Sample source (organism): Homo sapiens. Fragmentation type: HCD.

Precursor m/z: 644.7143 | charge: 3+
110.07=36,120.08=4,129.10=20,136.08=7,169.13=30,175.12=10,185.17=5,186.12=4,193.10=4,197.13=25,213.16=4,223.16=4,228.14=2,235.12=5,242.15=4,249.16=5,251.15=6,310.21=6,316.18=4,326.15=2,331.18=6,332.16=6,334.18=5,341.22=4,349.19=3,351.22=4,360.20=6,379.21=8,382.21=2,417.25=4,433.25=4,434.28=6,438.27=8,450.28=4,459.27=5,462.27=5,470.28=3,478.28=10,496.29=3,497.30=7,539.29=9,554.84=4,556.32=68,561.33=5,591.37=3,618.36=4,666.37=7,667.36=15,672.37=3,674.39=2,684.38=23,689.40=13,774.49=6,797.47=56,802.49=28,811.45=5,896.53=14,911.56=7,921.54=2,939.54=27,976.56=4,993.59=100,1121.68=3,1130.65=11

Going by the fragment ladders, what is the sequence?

The neutral mass calculated from the precursor m/z 644.7143 and charge 3+ is 1931.121 Da.

y series, read from the C-terminus, starting from water plus a proton (19.018):
y1 175.12: +156.10 = R
y3 360.20: +185.08 = a mass that would fit A + N, or G + Q
y4 459.27: +99.07 = V
y5 556.32: +97.05 = P
y6 684.38: +128.06 = Q
y7 797.47: +113.09 = L/I
y8 896.53: +99.06 = V
y9 993.59: +97.06 = P
y10 1130.65: +137.06 = H
From the last y ion to the whole peptide (MH+): 801.48 = a gap, left open

Beginning at a proton (1.007), read the b ions from the N-terminus:
b2 186.12: +185.11 = a mass that would fit G + K
b3 349.19: +163.07 = Y
b4 462.27: +113.08 = L/I
b(n) 618.36: +156.09 = a mass that would fit R, or G + V
b(n) 689.40: +71.04 = A
b(n) 802.49: +113.09 = L/I
b(n) 939.54: +137.05 = H

Together the steps give [gap 185.11]YL[gap 156.09]ALHPVLQPV[gap 185.08]R, with each open stretch written as its mass. Mass does not tell L from I, so L stands for either.

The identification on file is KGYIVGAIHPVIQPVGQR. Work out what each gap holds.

185.11 = KG (calculated 185.116)
156.09 = VG (calculated 156.090)
185.08 = GQ (calculated 185.080)
Total: 1931.111 Da calculated, 1931.121 Da from the precursor.

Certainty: secure
Matched peaks: immonium H = 110.07, immonium Y = 136.08, internal PV-CO = 169.13, y(1) = 175.12, internal IV-CO = 185.17, b(2) = 186.12, internal PV = 197.13, internal IV = 213.16, internal IH-CO = 223.16, internal VGA = 228.14, internal HP = 235.12, internal IQ = 242.15, internal IH = 251.15, internal PVI = 310.21, b(3)-H2O = 331.18, b(3)-NH3 = 332.16, y(6)-NH3++ = 334.18, internal VIQ = 341.22, b(3) = 349.19, y(3) = 360.20, internal GAIH = 379.21, internal QPVG = 382.21, a(4) = 434.28, internal PVIQ = 438.27, y(4) = 459.27, b(4) = 462.27, b(9)++ = 470.28, y(9)++ = 497.30, y(5)-NH3 = 539.29, y(5) = 556.32, b(6) = 618.36, y(6)-NH3 = 667.36, b(7)-NH3 = 672.37, y(6) = 684.38, b(7) = 689.40, a(8) = 774.49, y(7) = 797.47, b(8) = 802.49, y(8) = 896.53, b(9)-H2O = 921.54, b(9) = 939.54, y(9)-NH3 = 976.56, y(9) = 993.59, y(10) = 1130.65